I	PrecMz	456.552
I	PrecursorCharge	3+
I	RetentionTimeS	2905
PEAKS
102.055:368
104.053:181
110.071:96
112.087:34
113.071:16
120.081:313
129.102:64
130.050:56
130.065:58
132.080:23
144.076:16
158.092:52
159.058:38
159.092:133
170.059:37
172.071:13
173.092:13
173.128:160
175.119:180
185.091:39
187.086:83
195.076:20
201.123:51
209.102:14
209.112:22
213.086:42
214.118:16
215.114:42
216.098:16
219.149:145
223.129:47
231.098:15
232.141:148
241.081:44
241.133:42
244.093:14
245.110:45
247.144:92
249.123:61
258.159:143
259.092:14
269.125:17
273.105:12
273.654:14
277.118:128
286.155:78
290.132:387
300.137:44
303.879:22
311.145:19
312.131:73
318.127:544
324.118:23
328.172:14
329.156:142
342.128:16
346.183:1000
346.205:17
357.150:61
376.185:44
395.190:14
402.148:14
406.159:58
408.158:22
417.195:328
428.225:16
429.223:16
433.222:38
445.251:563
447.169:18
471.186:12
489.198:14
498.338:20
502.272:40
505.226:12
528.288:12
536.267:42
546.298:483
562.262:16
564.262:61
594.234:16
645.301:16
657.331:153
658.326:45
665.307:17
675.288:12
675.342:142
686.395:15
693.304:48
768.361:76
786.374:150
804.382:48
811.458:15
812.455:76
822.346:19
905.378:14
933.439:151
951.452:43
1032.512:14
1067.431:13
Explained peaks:
y3 346.183
y4 445.251
b2 318.127
y5 546.298
a2 290.132
immonium E 102.055
b3 417.195
immonium F 120.081
immonium M 104.053
y1 175.119
int TV-CO 173.128
y6-H2O 657.331
y8-H2O 933.439
y7-H2O 786.374
y2 232.141
int VF-CO 219.149
int WV-CO 258.159
y3-NH3 329.156
y6 675.342
immonium W 159.092
int FE 277.118
int VF 247.144
int WV 286.155
b4 564.262
int FE-CO 249.123
int FEE 406.159
y1-NH3 158.092
int TV 201.123
b5 693.304
y7 804.382
y4 2+ 223.129
int EE-H2O 241.081
int VFE 376.185
y8 951.452
int ET-H2O 213.086
y2-NH3 215.114
a4 536.267
int WVF 433.222
immonium R-NH3 112.087
b6 822.346
a5 665.307
int WVFE 562.262
int NG-CO 144.076
y4-NH3 428.225
int VN 214.118
int ET 231.098
b7-H2O 905.378
int EE 259.092
y9-H2O 1032.512
y5 2+ 273.654
y3-H2O 328.172
int NG 172.071
y5-H2O 528.288
int VFEE 505.226
b5-H2O 675.288
Interpretation: MWVFEETVNGR
Certainty: 0.99
Mods: none
Chemical formula: C61H90N16O18S
Species: Homo sapiens
Observed mass: 1366.634 Da

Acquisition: The sample was sourced from Homo sapiens. The sample: material: right atrium biopsy; clinical group: mitral valve regurgitation; fraction: 9. The peptides result from digestion with trypsin. Fragment spectra were generated by HCD and measured on Q Exactive.